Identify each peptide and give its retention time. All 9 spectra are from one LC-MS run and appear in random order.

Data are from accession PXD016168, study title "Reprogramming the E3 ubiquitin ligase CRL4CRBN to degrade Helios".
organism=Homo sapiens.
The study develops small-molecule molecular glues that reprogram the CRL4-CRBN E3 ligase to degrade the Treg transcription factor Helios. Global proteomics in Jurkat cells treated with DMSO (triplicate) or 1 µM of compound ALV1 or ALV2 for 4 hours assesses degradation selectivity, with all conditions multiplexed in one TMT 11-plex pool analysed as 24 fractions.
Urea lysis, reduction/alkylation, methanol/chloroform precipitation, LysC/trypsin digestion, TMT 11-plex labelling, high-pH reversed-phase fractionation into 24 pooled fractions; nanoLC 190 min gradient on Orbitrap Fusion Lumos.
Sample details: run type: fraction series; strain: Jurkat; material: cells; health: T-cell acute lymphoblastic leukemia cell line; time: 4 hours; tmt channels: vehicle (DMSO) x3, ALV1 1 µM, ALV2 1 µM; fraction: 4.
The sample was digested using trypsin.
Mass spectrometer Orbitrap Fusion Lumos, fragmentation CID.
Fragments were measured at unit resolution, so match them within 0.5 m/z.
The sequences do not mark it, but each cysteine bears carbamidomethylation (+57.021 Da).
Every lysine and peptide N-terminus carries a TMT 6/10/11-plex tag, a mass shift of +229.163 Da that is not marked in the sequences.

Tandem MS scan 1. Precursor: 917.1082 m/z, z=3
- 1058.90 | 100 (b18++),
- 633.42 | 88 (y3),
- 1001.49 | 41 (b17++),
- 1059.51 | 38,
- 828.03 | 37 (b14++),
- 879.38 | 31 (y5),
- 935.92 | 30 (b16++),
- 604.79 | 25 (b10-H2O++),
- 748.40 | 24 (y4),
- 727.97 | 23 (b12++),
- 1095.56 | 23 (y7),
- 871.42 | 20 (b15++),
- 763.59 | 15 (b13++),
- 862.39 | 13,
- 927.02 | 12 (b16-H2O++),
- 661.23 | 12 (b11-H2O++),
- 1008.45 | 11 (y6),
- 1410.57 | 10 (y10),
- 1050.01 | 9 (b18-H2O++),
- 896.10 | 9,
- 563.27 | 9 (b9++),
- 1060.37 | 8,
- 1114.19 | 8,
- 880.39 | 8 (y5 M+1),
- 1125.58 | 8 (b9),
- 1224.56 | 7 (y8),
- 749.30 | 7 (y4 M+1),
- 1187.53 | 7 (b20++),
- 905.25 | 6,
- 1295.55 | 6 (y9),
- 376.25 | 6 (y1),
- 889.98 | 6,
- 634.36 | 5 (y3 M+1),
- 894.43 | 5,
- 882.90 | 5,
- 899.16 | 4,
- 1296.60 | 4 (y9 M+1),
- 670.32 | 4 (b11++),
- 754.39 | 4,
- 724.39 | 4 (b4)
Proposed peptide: IEHDGSTGVTIDAESEMDPCK
Confidence in the match: near certain
RT: 73.2 min

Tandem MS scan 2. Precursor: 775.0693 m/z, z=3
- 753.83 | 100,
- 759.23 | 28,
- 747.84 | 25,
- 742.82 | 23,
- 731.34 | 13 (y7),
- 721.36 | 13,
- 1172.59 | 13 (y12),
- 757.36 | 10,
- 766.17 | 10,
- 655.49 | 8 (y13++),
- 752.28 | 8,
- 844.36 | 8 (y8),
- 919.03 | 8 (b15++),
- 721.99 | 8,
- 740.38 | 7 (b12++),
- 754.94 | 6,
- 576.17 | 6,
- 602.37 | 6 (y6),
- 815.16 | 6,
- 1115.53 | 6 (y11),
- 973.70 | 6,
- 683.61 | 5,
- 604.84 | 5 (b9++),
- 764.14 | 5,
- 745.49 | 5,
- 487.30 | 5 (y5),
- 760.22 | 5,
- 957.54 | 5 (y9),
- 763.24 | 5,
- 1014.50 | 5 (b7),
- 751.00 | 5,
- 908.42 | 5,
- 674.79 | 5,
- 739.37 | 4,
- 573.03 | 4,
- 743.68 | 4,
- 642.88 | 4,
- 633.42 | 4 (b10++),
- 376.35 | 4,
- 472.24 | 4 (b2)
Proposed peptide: LEPNSPM(ox)HGGTLLEDVVGGR
Confidence in the match: near certain
RT: 106.9 min

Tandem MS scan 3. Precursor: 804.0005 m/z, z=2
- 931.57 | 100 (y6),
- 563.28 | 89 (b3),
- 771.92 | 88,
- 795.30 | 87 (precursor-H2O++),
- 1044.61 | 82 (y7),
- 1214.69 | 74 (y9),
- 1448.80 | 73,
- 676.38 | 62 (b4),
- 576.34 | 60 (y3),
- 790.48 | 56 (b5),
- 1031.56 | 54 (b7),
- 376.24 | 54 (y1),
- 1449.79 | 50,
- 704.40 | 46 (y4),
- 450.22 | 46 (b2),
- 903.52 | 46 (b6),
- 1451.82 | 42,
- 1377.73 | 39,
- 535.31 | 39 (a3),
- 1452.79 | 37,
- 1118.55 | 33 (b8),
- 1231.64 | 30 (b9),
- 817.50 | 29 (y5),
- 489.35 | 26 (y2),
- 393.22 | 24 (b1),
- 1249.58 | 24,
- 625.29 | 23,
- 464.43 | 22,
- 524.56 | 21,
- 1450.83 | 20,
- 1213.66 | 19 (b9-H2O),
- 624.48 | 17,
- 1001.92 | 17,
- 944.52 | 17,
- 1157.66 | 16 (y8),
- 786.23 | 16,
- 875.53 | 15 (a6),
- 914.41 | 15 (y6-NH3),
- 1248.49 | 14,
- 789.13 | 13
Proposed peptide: YGIINLQSLK
Confidence in the match: near certain
RT: 163.3 min

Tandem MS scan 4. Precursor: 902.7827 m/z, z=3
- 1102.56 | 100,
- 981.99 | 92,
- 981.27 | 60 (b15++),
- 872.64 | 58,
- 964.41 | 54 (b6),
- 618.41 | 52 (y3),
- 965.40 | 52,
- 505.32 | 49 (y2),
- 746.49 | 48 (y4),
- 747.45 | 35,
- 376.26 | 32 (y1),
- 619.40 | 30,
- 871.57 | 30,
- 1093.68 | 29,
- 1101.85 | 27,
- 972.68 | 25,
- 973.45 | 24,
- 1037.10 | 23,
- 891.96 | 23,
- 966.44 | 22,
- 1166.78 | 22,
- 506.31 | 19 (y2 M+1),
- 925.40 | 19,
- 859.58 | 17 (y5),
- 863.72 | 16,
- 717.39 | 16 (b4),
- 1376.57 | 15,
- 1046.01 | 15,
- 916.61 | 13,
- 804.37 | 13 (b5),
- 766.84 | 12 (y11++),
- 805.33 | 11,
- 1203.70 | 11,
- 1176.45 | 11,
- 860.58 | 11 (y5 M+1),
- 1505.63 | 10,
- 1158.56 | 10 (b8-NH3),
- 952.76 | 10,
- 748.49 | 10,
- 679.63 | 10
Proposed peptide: EETQSCPNSLEDNNLQLEK
Confidence in the match: near certain
RT: 75.0 min

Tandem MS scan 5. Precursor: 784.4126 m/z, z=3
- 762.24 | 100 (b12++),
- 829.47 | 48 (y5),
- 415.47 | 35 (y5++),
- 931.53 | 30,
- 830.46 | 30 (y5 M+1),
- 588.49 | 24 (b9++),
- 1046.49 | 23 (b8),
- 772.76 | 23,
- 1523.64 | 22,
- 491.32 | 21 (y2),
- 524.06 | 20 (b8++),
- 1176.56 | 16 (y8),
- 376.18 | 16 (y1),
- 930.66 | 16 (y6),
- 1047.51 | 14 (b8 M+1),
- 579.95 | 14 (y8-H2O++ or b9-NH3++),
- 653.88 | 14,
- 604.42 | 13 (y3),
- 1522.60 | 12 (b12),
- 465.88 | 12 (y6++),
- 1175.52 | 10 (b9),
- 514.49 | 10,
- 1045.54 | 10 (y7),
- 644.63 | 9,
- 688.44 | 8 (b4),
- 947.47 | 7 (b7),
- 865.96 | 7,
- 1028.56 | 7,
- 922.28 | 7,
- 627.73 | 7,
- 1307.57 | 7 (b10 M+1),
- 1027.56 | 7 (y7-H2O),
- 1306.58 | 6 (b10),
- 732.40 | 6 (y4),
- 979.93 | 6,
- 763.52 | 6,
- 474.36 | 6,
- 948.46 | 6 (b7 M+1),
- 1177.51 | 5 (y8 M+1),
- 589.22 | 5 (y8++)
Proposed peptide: TPLFSDGVEMDTPQLDK
Confidence in the match: near certain
RT: 160.0 min

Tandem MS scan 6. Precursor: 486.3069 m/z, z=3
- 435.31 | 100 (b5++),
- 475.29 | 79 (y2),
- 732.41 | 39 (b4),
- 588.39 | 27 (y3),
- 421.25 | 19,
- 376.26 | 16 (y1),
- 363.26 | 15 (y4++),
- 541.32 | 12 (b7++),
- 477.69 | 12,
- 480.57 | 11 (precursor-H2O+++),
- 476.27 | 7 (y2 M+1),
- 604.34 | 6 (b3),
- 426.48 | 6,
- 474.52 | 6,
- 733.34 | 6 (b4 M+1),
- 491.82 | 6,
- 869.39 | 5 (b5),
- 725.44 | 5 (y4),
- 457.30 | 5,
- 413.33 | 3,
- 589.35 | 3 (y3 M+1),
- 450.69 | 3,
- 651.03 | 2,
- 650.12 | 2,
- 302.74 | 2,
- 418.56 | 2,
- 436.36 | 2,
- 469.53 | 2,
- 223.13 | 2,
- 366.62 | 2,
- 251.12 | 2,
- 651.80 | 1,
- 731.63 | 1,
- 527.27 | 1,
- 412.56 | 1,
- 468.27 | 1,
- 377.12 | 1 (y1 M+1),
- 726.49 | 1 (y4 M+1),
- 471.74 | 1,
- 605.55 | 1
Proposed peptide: NLFQHIVK
Confidence in the match: near certain
RT: 81.1 min

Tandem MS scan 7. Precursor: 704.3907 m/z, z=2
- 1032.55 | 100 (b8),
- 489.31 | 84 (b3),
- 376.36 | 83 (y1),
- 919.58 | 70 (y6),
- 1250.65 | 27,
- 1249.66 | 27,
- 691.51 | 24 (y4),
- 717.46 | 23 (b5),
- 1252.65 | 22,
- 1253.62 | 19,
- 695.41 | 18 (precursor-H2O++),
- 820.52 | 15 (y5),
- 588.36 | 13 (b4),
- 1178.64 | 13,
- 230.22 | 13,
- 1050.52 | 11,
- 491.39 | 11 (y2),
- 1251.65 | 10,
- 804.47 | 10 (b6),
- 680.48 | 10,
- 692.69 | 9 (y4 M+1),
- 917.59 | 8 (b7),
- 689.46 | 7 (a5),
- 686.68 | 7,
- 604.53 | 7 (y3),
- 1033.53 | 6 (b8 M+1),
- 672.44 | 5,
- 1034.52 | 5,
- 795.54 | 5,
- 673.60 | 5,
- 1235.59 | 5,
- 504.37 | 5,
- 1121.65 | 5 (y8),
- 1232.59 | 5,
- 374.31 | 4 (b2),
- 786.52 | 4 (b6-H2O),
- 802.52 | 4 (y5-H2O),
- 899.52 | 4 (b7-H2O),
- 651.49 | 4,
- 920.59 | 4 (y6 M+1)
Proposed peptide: GSDVESLDK
Confidence in the match: near certain
RT: 33.4 min

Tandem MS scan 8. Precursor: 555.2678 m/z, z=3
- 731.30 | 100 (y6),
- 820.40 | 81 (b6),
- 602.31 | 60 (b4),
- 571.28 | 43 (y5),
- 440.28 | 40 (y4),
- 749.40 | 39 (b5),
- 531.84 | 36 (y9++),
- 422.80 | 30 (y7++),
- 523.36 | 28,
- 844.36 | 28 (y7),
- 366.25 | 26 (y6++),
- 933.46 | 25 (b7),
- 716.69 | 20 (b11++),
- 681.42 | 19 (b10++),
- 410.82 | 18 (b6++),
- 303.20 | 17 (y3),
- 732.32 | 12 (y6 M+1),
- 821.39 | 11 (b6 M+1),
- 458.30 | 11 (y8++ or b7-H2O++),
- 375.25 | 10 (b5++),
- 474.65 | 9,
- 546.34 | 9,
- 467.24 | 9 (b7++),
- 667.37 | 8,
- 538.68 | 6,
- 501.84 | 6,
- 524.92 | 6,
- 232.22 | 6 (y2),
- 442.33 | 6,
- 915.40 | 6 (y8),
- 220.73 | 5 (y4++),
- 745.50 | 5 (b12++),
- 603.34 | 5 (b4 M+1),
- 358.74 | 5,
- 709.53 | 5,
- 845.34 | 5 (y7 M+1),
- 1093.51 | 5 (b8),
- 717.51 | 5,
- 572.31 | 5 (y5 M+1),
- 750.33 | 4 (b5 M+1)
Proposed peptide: DAADFAICMHAGR
Confidence in the match: near certain
RT: 55.3 min

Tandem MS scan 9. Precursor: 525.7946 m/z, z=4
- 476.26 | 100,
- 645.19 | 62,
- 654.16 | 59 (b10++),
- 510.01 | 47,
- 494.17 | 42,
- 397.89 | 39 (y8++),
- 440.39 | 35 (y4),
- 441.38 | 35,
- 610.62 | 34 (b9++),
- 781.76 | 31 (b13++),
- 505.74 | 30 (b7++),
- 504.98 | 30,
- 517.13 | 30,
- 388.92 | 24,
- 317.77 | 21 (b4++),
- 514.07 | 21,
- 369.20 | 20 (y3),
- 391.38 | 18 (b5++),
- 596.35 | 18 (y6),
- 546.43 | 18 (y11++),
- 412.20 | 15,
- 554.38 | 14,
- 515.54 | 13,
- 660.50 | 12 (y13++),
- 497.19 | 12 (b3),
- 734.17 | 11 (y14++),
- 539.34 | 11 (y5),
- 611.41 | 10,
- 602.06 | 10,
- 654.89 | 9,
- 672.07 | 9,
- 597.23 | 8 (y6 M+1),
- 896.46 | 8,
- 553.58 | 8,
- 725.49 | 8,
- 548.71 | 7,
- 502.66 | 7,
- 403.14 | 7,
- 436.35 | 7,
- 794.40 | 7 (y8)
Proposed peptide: APVHFVEPLSPTGVAGHR
Confidence in the match: near certain
RT: 69.0 min